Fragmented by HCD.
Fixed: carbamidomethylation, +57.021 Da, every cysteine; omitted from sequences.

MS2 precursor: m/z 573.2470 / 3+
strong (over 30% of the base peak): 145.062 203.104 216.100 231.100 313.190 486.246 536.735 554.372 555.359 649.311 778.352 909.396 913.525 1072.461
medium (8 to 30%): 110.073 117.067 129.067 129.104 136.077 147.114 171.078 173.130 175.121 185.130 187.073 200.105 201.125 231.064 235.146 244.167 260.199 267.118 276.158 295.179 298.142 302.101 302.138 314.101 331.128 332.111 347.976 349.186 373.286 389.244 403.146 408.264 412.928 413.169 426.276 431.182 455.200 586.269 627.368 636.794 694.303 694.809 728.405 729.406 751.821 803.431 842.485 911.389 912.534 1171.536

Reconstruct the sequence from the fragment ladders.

Charge 3+ and m/z 573.2470 put the neutral mass of the precursor at 1716.719 Da.

Starting from water plus a proton (19.018), the y series reads from the C-terminus:
y1 175.121: +156.103 = R
y3 349.186: +174.065 = tentatively S + S
y4 486.246: +137.060 = H
y5 649.311: +163.065 = Y
y6 778.352: +129.041 = E
y7 909.396: +131.044 = M
y8 1072.461: +163.065 = Y
y9 1171.536: +99.075 = V
From: last y ion; to: whole peptide (MH+); difference: 546.19 = an unassigned stretch

With a proton (1.007) as the starting point, the b ladder from the N-terminus reads:
b2 145.062: +144.055 = a gap consistent with G + S
b3 216.100: +71.038 = A
b4 331.128: +115.028 = D

From b 331.128, y 1171.536 and the neutral mass: 216.07 = a gap consistent with D + T, or E + S

These singly charged ions give only part of the sequence: <gap 144.055>AD<gap 216.07>VYMEYH<gap 174.065>R.

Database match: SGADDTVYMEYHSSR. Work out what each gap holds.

144.055 Da is SG, whose residues add up to 144.053.
216.07 Da is DT, whose residues add up to 216.075.
174.065 Da is SS, whose residues add up to 174.064.
The whole peptide comes to 1716.705 Da, against 1716.719 measured.

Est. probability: 0.99
Ions assigned: 110.073 Imm-H | 117.067 a2 | 129.067 int GA | 136.077 Imm-Y | 145.062 b2 | 173.130 int TV-CO | 175.121 y1 | 187.073 int AD | 201.125 int TV | 216.100 b3 | 231.064 int DD | 302.101 int ADD | 314.101 int DDT-H2O | 331.128 b4 | 332.111 int DDT | 349.186 y3 | 403.146 int ADDT | 431.182 int DDTV | 455.200 y7++ | 486.246 y4 | 536.735 y8++ | 586.269 y9++ | 636.794 y10++ | 649.311 y5 | 694.303 y11++ | 694.809 y11++ 13C | 751.821 y12++ | 778.352 y6 | 909.396 y7 | 1072.461 y8 | 1171.536 y9